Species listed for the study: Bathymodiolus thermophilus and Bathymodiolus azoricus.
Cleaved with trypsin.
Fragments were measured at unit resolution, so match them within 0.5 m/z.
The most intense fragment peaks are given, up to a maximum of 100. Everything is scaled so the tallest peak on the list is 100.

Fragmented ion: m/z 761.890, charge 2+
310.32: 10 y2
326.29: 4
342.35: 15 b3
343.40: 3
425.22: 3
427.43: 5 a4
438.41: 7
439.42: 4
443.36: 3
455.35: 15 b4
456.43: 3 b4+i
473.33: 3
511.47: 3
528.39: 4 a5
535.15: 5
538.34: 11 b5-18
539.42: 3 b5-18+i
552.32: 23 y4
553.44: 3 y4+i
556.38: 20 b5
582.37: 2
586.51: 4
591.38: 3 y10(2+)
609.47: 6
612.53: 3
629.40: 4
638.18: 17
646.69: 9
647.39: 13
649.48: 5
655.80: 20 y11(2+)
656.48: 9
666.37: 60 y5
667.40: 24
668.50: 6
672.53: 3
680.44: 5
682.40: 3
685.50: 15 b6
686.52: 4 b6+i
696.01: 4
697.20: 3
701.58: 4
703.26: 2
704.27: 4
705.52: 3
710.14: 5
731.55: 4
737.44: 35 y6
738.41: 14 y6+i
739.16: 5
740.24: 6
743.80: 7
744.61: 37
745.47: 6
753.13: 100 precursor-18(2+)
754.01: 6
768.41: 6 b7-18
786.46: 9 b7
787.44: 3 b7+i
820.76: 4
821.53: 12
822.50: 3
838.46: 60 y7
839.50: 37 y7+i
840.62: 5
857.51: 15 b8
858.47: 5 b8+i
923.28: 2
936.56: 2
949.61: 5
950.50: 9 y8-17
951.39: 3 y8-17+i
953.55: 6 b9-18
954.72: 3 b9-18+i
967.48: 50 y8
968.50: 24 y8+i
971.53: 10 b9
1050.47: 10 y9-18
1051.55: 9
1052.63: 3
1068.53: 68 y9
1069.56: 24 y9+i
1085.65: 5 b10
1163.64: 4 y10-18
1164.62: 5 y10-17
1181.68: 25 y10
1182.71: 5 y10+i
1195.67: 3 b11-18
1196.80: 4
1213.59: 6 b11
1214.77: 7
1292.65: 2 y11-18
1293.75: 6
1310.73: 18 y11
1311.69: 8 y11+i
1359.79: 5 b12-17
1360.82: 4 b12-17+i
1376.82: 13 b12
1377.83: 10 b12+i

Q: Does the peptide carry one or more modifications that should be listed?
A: No, none.

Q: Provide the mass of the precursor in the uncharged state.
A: Neutral mass: 1521.765 Da; formula: (m/z − 1.00728) × 2.

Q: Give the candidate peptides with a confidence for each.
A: LVELTETANNQYK (0.99)

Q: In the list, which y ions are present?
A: y2, y4, y5, y6, y7, y8, y9, y10 and y11.